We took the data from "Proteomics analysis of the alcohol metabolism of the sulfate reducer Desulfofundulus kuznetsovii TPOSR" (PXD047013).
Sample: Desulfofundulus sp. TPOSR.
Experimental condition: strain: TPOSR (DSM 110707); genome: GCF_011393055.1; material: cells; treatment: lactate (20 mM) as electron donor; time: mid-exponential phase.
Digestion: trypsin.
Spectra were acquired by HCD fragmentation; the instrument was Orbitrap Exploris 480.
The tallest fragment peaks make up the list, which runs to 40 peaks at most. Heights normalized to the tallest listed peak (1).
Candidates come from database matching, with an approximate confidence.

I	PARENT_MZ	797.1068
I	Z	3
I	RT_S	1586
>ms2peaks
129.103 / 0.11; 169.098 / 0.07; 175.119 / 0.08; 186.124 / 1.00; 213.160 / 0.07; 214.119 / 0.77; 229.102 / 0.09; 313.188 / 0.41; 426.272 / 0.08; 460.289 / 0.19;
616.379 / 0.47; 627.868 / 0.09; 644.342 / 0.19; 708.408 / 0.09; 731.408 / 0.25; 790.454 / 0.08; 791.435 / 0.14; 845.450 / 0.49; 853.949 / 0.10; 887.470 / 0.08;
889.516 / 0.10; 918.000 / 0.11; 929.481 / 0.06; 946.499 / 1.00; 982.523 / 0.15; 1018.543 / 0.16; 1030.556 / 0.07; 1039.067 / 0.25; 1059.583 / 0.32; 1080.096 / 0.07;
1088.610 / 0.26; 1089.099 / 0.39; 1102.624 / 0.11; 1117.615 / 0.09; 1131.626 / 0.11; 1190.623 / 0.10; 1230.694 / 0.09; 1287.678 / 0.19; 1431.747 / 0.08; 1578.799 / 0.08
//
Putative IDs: {"NVVLEKKFGSPMITNDGVTIAR": "very strong, 99%"}
Chemical formula: C105H177N29O32S
Calculated mass: 2388.2835 Da
Precursor error: +6.3 ppm
Intensity explained: 79%
Bond coverage: 15 of 21
Measured neutral mass: 2388.299 Da
Residues whose order the peaks leave open: N1-V2, F8-S10, G17-V18, T19-A21
Matched peaks:
- a2, 186.124
- y9, 946.499
- b2, 214.119
- y8, 845.450
- y6, 616.379
- b3, 313.188
- y10, 1059.583
- y7, 731.408
- y19++, 1039.067
- y12++, 644.342
- y4, 460.289
- y12, 1287.678
- y18++, 982.523
- prec-NH3+++, 791.435
- b10, 1102.624
- y17++, 918.000
- y11, 1190.623
- y16++, 853.949
- PM internal, 229.102
- y1, 175.119
- b16++, 887.470
- b4, 426.272
- y15, 1578.799
- VL internal, 213.160
- y19-NH3++, 1030.556
- y9-NH3, 929.481